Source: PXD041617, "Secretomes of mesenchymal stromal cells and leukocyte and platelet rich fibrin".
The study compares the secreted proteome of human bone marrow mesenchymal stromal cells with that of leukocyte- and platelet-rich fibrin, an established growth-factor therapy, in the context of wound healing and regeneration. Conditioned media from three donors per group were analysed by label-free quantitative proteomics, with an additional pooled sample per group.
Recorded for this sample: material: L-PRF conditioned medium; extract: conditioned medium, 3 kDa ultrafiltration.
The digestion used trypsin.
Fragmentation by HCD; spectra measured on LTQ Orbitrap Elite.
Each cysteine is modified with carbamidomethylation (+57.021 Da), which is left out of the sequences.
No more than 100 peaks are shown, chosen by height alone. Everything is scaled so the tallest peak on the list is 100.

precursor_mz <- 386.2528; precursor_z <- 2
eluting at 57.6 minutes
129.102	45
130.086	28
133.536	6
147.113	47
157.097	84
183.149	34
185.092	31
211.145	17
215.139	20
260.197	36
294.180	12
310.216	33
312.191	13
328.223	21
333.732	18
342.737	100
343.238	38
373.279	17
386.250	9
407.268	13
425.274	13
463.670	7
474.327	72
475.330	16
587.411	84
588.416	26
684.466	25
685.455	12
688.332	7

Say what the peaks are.
147.113 -> y1 +K | 260.197 -> y2 +L | 373.279 -> y3 +L | 474.327 -> y4 +T | 587.411 -> y5 +L | 684.466 -> y6 +P | 342.737 -> y6²⁺ | 185.092 -> b2 +SP | 129.102 -> y1-H2O | 130.086 -> y1-NH3 | 333.732 -> y6-H2O²⁺ | 157.097 -> a2 | 386.250 -> precursor²⁺ | 183.149 -> int(PL-CO) | 211.145 -> int(PL) | 215.139 -> int(LT) | 294.180 -> int(PLT-H2O) | 312.191 -> int(PLT) | 328.223 -> int(LTL) | 425.274 -> int(PLTL) | 343.238 -> y6²⁺+i | 475.330 -> y4+i | 588.416 -> y5+i

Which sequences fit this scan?
* SPLTLLK - 99%

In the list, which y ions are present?
y1, y2, y3, y4, y5 and y6.

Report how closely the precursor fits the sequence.
The error is +1.1 ppm, given a calculated m/z of 386.2524.

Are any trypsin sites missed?
None.

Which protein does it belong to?
Alpha-2-antiplasmin (SERPINF2, P08697), residues 45 to 51.